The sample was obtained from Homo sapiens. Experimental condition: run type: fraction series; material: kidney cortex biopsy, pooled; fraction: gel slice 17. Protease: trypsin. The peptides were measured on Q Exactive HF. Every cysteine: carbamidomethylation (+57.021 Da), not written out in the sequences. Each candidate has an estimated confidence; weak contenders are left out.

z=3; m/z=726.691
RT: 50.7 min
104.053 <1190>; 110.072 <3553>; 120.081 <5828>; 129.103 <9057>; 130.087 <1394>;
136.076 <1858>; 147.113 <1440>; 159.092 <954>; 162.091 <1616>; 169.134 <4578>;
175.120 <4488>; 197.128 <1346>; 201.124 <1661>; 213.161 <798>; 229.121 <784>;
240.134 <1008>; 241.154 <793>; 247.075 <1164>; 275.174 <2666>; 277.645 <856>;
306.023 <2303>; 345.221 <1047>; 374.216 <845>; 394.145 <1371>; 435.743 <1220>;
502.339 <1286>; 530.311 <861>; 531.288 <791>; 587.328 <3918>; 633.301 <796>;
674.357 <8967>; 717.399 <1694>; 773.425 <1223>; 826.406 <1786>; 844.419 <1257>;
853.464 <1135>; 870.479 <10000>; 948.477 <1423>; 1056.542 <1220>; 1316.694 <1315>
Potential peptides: {"EVEKMGAVFMDAPVSGGVGAAR": "90%"}
Calculated mass: 2177.0609 Da
Share of listed intensity explained: 60%
Backbone bonds with an ion: 10 of 21
Species: Homo sapiens
Measured neutral mass: 2177.051 Da
Order not shown by the fragments: E1-V2, E3-V8, F9-M10, D11-A12, G17-V18, G19-A21
Fragment annotation:
104.053 <1190> <immonium M>; 110.072 <3553> <none>; 120.081 <5828> <immonium F>; 129.103 <9057> <none>; 130.087 <1394> <none>;
136.076 <1858> <none>; 147.113 <1440> <none>; 159.092 <954> <none>; 162.091 <1616> <none>; 169.134 <4578> <internal PV-CO>;
175.120 <4488> <y1>; 197.128 <1346> <internal PV>; 201.124 <1661> <a2>; 213.161 <798> <none>; 229.121 <784> <b2>;
240.134 <1008> <none>; 241.154 <793> <none>; 247.075 <1164> <internal MD>; 275.174 <2666> <none>; 277.645 <856> <none>;
306.023 <2303> <none>; 345.221 <1047> <none>; 374.216 <845> <y4>; 394.145 <1371> <internal FMD>; 435.743 <1220> <y10²⁺>;
502.339 <1286> <none>; 530.311 <861> <y6>; 531.288 <791> <none>; 587.328 <3918> <y7>; 633.301 <796> <none>;
674.357 <8967> <y8>; 717.399 <1694> <none>; 773.425 <1223> <y9>; 826.406 <1786> <b8-H2O>; 844.419 <1257> <b8>;
853.464 <1135> <y10-NH3>; 870.479 <10000> <y10>; 948.477 <1423> <none>; 1056.542 <1220> <y12>; 1316.694 <1315> <none>